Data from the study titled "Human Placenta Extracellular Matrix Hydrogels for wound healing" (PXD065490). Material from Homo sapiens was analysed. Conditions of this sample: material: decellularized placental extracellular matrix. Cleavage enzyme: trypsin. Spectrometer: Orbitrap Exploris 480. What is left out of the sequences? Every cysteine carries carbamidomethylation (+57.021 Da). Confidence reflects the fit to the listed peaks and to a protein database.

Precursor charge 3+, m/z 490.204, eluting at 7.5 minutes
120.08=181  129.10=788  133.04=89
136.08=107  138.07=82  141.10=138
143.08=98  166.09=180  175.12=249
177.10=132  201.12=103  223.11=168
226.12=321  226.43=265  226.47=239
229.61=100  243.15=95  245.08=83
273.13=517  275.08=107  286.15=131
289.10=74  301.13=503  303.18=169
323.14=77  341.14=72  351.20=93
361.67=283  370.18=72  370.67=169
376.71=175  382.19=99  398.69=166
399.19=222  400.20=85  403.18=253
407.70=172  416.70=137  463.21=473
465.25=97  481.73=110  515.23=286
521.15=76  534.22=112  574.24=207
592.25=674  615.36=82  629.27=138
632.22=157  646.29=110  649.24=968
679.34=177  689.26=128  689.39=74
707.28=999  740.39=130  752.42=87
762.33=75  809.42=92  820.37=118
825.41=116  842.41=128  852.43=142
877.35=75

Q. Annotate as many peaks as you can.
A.
ion	m/z
y1 +R	175.12
y2 +Q	303.18
y3 +C	463.21
y4 +E	592.25
y5 +D	707.28
y6 +I	820.37
b2 +KN	243.15
b3 +C	403.18
b4 +M	534.22
b5 +D	649.24
b6 +I	762.33
b7 +D	877.35
y2-NH3	286.15
y4-H2O	574.24
y5-H2O	689.26
b2-NH3	226.12
b5-NH3	632.22
DE internal	245.08
NC internal	275.08
CQ internal	289.10
NCMD internal	521.15
imm(C(cam))	133.04

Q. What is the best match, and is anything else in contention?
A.
* KNCMDIDECQR - very strong

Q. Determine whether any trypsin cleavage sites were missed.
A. The number of missed sites is 1: after K1.

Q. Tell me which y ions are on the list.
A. y1, y2, y3, y4, y5 and y6.